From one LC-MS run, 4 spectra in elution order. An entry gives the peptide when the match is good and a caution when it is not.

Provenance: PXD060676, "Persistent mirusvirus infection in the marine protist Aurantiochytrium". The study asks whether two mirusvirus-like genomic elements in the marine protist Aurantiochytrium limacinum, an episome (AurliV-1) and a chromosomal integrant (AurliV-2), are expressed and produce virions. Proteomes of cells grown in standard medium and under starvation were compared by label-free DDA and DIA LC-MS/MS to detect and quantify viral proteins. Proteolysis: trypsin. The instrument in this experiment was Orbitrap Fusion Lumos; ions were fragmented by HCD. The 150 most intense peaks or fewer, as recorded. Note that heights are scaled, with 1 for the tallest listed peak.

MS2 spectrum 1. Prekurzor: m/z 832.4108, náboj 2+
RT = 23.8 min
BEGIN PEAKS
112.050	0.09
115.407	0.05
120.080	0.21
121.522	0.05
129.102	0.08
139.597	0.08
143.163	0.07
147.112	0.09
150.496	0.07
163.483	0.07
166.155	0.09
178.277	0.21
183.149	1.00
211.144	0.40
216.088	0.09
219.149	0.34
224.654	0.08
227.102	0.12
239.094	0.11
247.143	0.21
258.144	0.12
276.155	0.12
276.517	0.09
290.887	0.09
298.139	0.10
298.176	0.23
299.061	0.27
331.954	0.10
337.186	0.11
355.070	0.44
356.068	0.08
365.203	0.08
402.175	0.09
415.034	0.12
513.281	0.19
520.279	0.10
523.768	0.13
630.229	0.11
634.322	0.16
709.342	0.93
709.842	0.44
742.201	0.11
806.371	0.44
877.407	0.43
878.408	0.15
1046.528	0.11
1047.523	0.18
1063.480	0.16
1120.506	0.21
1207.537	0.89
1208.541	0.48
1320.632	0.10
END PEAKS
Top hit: no reliable match

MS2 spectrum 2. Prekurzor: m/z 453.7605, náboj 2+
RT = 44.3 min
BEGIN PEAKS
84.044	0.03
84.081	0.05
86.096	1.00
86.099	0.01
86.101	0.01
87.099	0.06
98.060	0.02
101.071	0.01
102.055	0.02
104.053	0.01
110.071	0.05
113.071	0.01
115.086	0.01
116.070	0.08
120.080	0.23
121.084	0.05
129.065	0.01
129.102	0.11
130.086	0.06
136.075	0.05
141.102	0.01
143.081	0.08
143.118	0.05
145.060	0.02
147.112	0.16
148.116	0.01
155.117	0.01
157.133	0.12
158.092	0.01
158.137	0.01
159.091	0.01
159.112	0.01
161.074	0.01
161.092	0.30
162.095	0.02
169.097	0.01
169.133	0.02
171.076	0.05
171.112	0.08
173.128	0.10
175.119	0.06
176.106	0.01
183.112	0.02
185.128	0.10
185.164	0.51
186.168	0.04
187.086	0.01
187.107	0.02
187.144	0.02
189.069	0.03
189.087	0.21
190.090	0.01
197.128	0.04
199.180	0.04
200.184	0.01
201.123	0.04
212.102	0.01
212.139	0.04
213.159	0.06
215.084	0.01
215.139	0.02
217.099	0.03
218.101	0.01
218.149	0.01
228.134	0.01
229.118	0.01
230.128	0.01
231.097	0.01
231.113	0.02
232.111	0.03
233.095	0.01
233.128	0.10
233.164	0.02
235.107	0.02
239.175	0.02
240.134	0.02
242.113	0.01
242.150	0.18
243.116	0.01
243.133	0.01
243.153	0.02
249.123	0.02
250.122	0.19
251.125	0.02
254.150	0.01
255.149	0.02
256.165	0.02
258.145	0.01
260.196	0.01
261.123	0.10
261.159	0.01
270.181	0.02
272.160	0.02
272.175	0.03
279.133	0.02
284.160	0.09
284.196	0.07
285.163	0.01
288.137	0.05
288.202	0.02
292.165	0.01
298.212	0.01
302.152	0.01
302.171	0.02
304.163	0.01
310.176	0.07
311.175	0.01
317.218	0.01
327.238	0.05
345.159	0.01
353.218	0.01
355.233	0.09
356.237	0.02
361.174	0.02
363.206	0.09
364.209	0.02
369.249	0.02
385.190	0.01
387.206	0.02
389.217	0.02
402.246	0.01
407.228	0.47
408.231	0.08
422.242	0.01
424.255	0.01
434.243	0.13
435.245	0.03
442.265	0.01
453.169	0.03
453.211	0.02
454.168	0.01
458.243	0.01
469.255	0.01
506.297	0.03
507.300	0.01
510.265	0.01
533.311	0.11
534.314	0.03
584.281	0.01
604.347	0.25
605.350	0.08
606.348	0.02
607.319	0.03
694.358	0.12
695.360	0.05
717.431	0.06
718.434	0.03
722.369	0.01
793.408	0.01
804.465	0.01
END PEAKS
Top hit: TSIAVAICK at M+1 - 0.99
Interpreted peaks: 84.08 [imm(K-NH3)], 86.10 [imm(L/I)], 87.10 [imm(L/I) isotope], 129.10 [y1-H2O+], 130.09 [y1-NH3+], 147.11 [y1+], 148.12 [y1+ isotope], 161.09 [a2+], 162.10 [a2+ isotope], 171.08 [b2-H2O+], 189.09 [b2+], 190.09 [b2+ isotope], 232.11 [y2-H2O+], 233.10 [y2-NH3+], 242.15 [AVA internal], 243.15 [AVA internal isotope], 250.12 [y2+], 251.13 [y2+ isotope], 254.15 [SIA-H2O internal], 272.16 [SIA internal], 284.16 [b3-H2O+], 284.20 [IAV internal], 285.16 [b3-H2O+ isotope], 288.14 [AIC internal], 302.17 [b3+], 355.23 [IAVA internal], 356.24 [IAVA internal isotope], 363.21 [y3+], 364.21 [y3+ isotope], 387.21 [VAIC internal], 434.24 [y4+], 435.25 [y4+ isotope], 533.31 [y5+], 534.31 [y5+ isotope], 604.35 [y6+], 605.35 [y6+ isotope], 606.35 [y6+ 2nd isotope], 717.43 [y7+], 718.43 [y7+ isotope], 804.47 [y8+]

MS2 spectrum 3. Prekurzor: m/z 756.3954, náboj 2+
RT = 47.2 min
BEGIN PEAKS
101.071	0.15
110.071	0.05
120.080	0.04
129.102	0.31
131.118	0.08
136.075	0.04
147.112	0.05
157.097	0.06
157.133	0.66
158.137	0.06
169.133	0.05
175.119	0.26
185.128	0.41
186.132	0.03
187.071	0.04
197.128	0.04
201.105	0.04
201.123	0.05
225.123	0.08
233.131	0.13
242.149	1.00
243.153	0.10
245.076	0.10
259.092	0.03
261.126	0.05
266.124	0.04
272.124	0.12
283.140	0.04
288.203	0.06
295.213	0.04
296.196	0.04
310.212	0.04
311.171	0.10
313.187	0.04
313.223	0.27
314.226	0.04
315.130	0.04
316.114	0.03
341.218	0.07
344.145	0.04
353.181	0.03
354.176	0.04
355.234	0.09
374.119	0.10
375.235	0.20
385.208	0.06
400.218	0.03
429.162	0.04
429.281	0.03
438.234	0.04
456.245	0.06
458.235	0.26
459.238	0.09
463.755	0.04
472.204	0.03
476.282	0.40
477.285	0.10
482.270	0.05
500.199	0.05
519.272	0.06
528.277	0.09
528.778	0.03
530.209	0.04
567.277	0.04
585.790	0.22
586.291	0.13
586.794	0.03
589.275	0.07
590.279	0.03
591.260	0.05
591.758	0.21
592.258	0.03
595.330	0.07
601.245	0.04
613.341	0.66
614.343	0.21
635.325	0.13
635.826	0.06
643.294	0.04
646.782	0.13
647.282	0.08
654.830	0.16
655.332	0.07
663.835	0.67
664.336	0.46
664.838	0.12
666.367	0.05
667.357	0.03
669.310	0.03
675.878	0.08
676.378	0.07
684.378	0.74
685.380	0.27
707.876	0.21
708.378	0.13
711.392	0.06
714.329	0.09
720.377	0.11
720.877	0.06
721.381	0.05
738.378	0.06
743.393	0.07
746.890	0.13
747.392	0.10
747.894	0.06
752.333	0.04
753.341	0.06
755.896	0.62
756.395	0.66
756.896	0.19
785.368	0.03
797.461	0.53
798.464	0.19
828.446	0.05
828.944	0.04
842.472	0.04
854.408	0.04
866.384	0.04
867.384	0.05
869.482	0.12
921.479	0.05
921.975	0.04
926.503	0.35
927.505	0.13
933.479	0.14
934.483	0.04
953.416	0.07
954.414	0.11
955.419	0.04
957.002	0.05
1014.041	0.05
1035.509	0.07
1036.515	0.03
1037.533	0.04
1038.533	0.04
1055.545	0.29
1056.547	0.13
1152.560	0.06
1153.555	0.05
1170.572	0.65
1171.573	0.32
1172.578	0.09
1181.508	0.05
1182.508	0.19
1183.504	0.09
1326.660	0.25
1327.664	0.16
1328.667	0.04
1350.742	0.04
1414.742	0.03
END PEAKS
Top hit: AIGVDEELAHTSIR at M+1 - 0.99
Interpreted peaks: 110.07 [imm(H)], 129.10 [GV-CO internal], 157.10 [GV internal], 157.13 [a2+], 158.14 [a2+ isotope], 175.12 [y1+], 185.13 [b2+], 186.13 [b2+ isotope], 201.12 [SI internal], 242.15 [b3+], 243.15 [b3+ isotope], 245.08 [DE internal], 259.09 [EE internal], 272.12 [GVD internal], 288.20 [y2+], 313.22 [a4+], 314.23 [a4+ isotope], 341.22 [b4+], 344.15 [VDE internal], 374.12 [DEE internal], 375.24 [y3+], 385.21 [IGVD internal], 438.23 [b5-H2O+], 456.25 [b5+], 463.76 [y8++], 476.28 [y4+], 477.29 [y4+ isotope], 519.27 [y9-H2O++], 528.28 [y9++], 528.78 [y9++ isotope], 567.28 [b6-H2O+], 585.79 [y10++], 586.29 [y10++ isotope], 586.79 [y10++ 2nd isotope], 595.33 [y5-H2O+], 613.34 [y5+], 614.34 [y5+ isotope], 635.33 [y11++], 635.83 [y11++ isotope], 654.83 [y12-H2O++], 655.33 [y12-H2O++ isotope], 663.84 [y12++], 664.34 [y12++ isotope], 664.84 [y12++ 2nd isotope], 666.37 [y6-H2O+], 667.36 [y6-NH3+], 684.38 [y6+], 685.38 [y6+ isotope], 714.33 [b7+], 720.38 [y13++], 720.88 [y13++ isotope], 721.38 [y13++ 2nd isotope], 746.89 [p-H2O++], 747.39 [p-H2O++ isotope], 747.89 [p-H2O++ 2nd isotope], 755.90 [p++], 756.40 [p++ isotope], 756.90 [p++ 2nd isotope], 797.46 [y7+], 798.46 [y7+ isotope], 926.50 [y8+], 927.51 [y8+ isotope], 1035.51 [b10+], 1036.52 [b10+ isotope], 1037.53 [y9-H2O+], 1038.53 [y9-H2O+ isotope], 1055.55 [y9+], 1056.55 [y9+ isotope], 1152.56 [y10-H2O+], 1153.56 [y10-H2O+ isotope], 1170.57 [y10+], 1171.57 [y10+ isotope], 1172.58 [y10+ 2nd isotope], 1326.66 [y12+], 1327.66 [y12+ isotope], 1328.67 [y12+ 2nd isotope]

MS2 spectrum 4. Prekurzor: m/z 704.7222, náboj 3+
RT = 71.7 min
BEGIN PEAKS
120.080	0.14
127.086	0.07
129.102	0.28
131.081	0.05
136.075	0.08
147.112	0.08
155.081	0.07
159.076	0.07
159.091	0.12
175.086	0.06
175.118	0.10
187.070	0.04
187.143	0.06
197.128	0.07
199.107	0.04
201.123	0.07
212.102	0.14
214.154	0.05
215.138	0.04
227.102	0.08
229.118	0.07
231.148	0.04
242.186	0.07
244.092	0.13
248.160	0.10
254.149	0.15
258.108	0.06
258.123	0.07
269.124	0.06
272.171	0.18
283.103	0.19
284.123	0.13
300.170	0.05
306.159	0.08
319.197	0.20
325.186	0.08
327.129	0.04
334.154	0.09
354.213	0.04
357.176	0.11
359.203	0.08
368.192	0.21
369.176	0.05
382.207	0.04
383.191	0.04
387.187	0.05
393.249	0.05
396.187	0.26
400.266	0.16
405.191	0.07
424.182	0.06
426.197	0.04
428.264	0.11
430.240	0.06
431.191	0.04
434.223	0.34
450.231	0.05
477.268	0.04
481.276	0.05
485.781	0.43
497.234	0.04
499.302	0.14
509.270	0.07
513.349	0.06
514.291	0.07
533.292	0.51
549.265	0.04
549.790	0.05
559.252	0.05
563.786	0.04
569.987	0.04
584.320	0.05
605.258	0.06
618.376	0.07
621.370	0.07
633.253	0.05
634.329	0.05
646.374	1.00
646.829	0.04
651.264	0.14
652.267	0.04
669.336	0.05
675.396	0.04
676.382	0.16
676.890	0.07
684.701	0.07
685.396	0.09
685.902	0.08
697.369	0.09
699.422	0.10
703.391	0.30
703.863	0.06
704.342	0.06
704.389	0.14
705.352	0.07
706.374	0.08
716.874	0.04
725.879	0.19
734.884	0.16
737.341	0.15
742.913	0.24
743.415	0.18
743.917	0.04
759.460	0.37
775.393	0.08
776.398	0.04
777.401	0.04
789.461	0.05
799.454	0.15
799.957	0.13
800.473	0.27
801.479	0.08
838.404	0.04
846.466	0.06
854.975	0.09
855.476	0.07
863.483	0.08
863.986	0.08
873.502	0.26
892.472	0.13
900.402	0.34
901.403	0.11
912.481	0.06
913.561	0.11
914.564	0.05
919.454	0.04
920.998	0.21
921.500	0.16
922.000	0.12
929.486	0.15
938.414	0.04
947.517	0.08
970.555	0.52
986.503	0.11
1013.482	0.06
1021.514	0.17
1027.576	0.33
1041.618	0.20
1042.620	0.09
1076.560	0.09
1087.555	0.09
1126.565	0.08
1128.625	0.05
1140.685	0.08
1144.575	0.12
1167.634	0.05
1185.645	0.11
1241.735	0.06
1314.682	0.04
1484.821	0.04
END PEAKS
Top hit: no confident match